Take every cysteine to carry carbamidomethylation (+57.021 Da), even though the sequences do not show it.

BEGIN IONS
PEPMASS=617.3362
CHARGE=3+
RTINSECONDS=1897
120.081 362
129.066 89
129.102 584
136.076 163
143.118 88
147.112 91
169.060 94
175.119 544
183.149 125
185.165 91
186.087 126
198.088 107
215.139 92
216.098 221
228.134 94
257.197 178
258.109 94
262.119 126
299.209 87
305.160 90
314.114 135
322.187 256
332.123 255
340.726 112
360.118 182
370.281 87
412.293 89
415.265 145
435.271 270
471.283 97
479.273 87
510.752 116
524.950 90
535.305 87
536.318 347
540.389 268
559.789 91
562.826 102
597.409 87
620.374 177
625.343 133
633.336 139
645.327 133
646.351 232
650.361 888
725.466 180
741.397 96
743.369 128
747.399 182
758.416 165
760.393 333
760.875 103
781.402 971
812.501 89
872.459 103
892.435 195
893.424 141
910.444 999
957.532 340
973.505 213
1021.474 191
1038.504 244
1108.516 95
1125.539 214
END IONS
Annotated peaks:
175.119  y1+
322.187  y2+
435.271  y3+
536.318  y4+
650.361  y5+
781.402  y6+
910.444  y7+
1038.504  y8+
1125.539  y9+
257.197  b2+
129.102  b2++
370.281  b3+
540.389  b5+
597.409  b6+
299.209  b6++
725.466  b7+
812.501  b8+
535.305  b10++
305.160  y2-NH3+
633.336  y5-NH3+
892.435  y7-H2O+
893.424  y7-NH3+
1021.474  y8-NH3+
510.752  y8-H2O++
1108.516  y9-NH3+
186.087  internal-GQ
198.088  internal-QS-H2O
215.139  internal-TL
216.098  internal-QS
228.134  internal-GIG
258.109  internal-QE
412.293  internal-KLGI
120.081  immonium F
Candidates, best first:
1) KKLGIGQSQEMNTLFR, 99%
Molecular formula: C80H136N24O24S
Calculated mass: 1848.9880 Da
Precursor neutral mass: 1848.987 Da

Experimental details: The proteins were cleaved with trypsin. Source instrument: Orbitrap Fusion.